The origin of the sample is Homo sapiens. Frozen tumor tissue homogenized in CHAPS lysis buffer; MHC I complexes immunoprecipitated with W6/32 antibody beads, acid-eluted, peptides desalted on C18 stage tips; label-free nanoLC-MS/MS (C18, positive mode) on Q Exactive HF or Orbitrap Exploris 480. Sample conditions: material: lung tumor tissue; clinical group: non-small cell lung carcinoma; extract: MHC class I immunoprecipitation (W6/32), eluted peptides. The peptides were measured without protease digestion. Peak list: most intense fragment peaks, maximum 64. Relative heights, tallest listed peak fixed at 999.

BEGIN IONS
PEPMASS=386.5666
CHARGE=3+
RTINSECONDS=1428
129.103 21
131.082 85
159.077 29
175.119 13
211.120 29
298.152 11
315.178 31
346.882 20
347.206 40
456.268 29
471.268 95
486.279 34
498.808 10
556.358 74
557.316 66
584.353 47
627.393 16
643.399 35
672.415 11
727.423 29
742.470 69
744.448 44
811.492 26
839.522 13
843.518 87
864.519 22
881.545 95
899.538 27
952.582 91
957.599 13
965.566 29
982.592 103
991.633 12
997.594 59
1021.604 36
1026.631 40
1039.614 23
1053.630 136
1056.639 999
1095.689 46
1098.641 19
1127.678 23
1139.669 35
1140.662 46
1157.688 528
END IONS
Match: SARVGLARART (99%)
Error: -0.8 ppm
Bond coverage: 6 of 10
Peaks accounted for: 131.082: a2, 159.077: b2, 298.152: b3-NH3, 315.178: b3, 347.206: y3, 471.268: b5, 486.279: y4-NH3, 556.358: a6, 557.316: y5-NH3, 584.353: b6, 727.423: y7-NH3, 744.448: y7, 811.492: b8, 843.518: y8, 864.519: b9-H2O, 982.592: y9-NH3, 1021.604: b10-NH3, 1053.630: y10-NH3, 1157.688: precursor